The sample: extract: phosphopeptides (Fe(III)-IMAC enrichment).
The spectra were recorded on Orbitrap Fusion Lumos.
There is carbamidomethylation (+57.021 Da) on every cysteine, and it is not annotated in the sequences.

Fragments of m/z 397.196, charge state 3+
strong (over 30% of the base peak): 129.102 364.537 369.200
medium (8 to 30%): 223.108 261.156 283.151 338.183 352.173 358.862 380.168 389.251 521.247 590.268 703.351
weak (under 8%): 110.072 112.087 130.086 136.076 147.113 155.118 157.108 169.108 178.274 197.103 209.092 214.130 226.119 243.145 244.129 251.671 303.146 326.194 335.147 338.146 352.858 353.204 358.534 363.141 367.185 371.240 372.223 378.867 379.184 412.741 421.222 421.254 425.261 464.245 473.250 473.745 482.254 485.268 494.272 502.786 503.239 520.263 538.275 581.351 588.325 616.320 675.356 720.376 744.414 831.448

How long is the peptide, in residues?
The peptide has 9 residues.

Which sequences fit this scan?
* SYRNS[+79.9663]IKNK: 98%

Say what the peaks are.
147.11 y1 | 261.16 y2 | 389.25 y3 | 251.67 y4(2+) | 521.25 b4 | 129.10 y1-18 | 130.09 y1-17 | 243.15 y2-18 | 244.13 y2-17 | 371.24 y3-18 | 372.22 y3-17 | 421.25 y7-98(2+) | 502.79 y8-98(2+) | 503.24 b4-18 | 590.27 b5-98 | 703.35 b6-98 | 831.45 b7-98 | 473.25 b8-98(2+) | 223.11 a2 | 364.54 precursor-98(3+) | 112.09 imm(R-17) | 136.08 imm(Y)

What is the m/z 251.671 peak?
It is y4(2+) at m/z 251.671: the last 4 residues (IKNK), charge 2+.

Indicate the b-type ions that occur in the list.
b4.